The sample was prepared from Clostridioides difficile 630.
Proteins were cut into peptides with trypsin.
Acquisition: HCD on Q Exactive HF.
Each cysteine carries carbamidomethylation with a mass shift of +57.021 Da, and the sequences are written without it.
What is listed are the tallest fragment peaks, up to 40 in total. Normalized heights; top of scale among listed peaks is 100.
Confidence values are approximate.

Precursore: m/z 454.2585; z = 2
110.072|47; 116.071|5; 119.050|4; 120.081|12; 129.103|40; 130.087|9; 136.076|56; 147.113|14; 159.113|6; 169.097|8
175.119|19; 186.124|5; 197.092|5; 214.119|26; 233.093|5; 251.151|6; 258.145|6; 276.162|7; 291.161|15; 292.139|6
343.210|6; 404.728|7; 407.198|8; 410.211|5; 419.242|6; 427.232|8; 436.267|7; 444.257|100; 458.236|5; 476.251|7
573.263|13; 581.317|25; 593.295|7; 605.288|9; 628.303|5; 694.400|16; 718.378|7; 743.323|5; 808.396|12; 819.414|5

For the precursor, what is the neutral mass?
In daltons, 906.502, from (m/z − 1.00728) × 2.

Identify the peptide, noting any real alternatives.
VNLHPATR 0.99

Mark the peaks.
110.072	imm H
169.097	internal PA
175.119	y1
186.124	a2
197.092	b2-NH3
214.119	b2
251.151	internal LH
291.161	y5(2+)
404.728	y7(2+)
419.242	internal LHPA
427.232	y4-NH3
444.257	y4
581.317	y5
694.400	y6

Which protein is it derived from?
ATPase (CD630_03220, Q18D65), residues 156 to 163.